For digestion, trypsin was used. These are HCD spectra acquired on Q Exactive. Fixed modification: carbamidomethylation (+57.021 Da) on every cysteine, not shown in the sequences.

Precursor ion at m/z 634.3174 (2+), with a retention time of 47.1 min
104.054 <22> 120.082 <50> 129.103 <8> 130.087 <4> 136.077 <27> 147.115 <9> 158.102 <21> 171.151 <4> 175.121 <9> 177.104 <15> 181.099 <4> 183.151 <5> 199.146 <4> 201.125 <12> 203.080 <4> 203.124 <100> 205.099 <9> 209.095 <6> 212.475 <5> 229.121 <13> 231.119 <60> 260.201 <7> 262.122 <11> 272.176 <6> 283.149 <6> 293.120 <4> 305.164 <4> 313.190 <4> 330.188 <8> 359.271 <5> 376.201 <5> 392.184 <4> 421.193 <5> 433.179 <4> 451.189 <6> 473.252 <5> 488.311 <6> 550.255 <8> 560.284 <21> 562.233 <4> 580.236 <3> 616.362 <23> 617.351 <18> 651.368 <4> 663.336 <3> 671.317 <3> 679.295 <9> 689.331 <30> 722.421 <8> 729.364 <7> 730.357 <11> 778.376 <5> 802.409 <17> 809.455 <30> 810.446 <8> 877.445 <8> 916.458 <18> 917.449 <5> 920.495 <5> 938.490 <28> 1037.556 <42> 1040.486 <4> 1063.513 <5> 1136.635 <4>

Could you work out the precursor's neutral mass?
(m/z − 1.00728) × 2 = 1266.620 Da.

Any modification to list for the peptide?
No, none to report.

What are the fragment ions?
120.082: Imm-F | 175.121: y1 | 177.104: a2 | 205.099: b2 | 272.176: y2 | 473.252: y4 | 560.284: y5 | 671.317: y6-H2O | 689.331: y6 | 802.409: y7 | 916.458: y8

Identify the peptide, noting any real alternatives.
GFFNLESSNPR [99%]

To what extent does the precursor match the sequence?
Computed m/z 634.3069, giving +16.5 ppm error.